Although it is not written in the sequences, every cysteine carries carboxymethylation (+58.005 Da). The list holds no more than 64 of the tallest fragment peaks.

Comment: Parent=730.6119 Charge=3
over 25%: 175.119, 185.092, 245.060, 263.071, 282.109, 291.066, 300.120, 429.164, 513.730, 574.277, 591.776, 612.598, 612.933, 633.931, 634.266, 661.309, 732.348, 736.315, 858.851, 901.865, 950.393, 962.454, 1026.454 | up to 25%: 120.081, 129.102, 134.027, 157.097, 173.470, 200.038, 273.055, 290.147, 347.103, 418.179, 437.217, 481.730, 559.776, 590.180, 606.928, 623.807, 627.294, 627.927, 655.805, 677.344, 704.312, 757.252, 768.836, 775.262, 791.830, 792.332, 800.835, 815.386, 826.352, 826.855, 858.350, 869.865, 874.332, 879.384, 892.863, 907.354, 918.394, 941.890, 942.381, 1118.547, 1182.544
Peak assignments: 120.08 imm F, 129.10 GV-CO internal, 157.10 GV internal, 175.12 y(1), 185.09 PS internal, 263.07 a(2), 273.06 b(2)-H2O, 282.11 PSD-H2O internal, 290.15 y(2), 291.07 b(2), 300.12 PSD internal, 347.10 CGAG internal, 429.16 PSDE internal, 437.22 y(3), 481.73 y(8)-CH4SO^2, 513.73 y(8)^2, 559.78 y(10)-CH4SO^2, 574.28 y(4), 590.18 b(5), 591.78 y(10)^2, 623.81 y(12)-CH4SO^2, 627.29 y(11)^2, 633.93 y(17)^3, 634.27 y(17)^3 M+1, 655.81 y(12)^2, 661.31 y(5), 704.31 y(13)-CH4SO^2, 732.35 y(6), 736.32 y(13)^2, 768.84 y(14)-CH4SO^2, 791.83 y(14)-H2O^2, 792.33 y(14)-H2O^2 M+1, 800.84 y(14)^2, 815.39 y(7)-CH4SO, 826.35 y(15)-CH4SO^2, 826.86 y(15)-CH4SO^2 M+1, 858.35 y(15)^2, 858.85 y(15)^2 M+1, 869.87 y(16)-CH4SO^2, 879.38 y(7), 892.86 y(16)-H2O^2, 901.87 y(16)^2, 918.39 y(17)-CH4SO^2, 950.39 y(17)^2, 962.45 y(8)-CH4SO, 1026.45 y(8), 1118.55 y(10)-CH4SO, 1182.54 y(10)
Peptide call: ECPSDECGAGVFM(ox)ASHFDR
Conf.: very high
Close rivals: none
Mods: oxidation on M13 | Calculated mass: 2188.8136 Da | Bond coverage: 16 of 18 | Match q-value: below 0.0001 | Precursor neutral mass: 2188.814 Da

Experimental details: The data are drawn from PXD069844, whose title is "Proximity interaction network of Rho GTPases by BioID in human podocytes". The sample was obtained from Homo sapiens. Sample conditions: material: immortalized podocytes, streptavidin pulldown; treatment: BioID bait Cdc42; genotype: wild type. Protease used: trypsin. The spectra were recorded on Orbitrap Fusion.